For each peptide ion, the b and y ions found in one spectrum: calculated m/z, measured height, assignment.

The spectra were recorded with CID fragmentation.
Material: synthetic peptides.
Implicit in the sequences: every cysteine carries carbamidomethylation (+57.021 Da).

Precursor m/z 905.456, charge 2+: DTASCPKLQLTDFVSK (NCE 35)
288.119	16	b3
333.213	65	y3
375.151	39	b4
469.253	29	y8^2
480.282	282	y4
501.240	16	b9^2
525.795	12	y9^2
535.182	52	b5
557.782	18	b10^2
589.843	25	y10^2
595.309	85	y5
608.306	27	b11^2
632.234	15	b6
638.369	127	y11^2
665.819	72	b12^2
696.356	118	y6
718.384	175	y12^2
739.353	82	b13^2
760.329	48	b7
761.900	196	y13^2
788.887	49	b14^2
797.419	396	y14^2
809.440	156	y7
832.403	52	b15^2
847.943	999	y15^2
873.413	339	b8
937.499	269	y8
1001.472	132	b9
1050.583	184	y9
1114.556	101	b10
1178.678	43	y10
1215.604	92	b11
1275.731	703	y11
1330.631	454	b12
1435.761	48	y12
1477.699	107	b13
1522.793	15	y13
1576.768	226	b14
1593.830	16	y14
1663.800	39	b15

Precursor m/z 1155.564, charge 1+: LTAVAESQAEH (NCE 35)
356.156	75	y3
385.245	29	b4
456.282	74	b5
484.215	148	y4
571.247	883	y5
585.324	203	b6
672.356	100	b7
700.290	444	y6
771.327	878	y7
800.415	448	b8
870.395	421	y8
871.452	877	b9
941.432	543	y9
1000.495	999	b10
1042.480	99	y10

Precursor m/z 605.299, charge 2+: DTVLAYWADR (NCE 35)
175.119	24	y1
217.082	46	b2
290.146	228	y2
316.150	263	b3
355.666	3	y5^2
361.183	204	y3
391.185	2	y6^2
429.234	291	b4
447.727	20	y7^2
497.261	170	y8^2
500.271	578	b5
547.262	596	y4
663.335	320	b6
710.326	999	y5
781.363	943	y6
849.414	169	b7
894.447	624	y7
920.451	293	b8
993.515	84	y8
1035.478	54	b9
1094.563	2	y9

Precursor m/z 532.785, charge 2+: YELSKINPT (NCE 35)
217.118	144	y2
293.113	621	b2
311.166	1	b5^2
330.190	1	y6^2
331.161	35	y3
386.732	11	y7^2
406.197	120	b3
424.729	7	b7^2
444.245	16	y4
451.253	4	y8^2
473.256	58	b8^2
493.229	44	b4
572.340	69	y5
621.324	32	b5
659.372	292	y6
734.408	67	b6
772.456	999	y7
848.451	262	b7
901.499	29	y8
945.504	2	b8